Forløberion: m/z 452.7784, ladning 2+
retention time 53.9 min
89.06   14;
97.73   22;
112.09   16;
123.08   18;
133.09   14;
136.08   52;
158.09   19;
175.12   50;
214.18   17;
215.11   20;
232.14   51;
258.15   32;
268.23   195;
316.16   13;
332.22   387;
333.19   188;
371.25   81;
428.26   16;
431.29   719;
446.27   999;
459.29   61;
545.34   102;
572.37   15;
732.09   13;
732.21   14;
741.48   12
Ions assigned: none
Sequence: no reliable match

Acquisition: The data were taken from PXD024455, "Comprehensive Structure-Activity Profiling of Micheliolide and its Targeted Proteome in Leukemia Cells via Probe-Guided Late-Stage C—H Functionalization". The material is from Homo sapiens. Sample details: strain: M9-ENL1; material: cell lysate; extract: neutravidin pull-down with biotinylated micheliolide probe. Peptides were generated by digestion with trypsin. Instrument: Q Exactive Plus; fragmentation: HCD.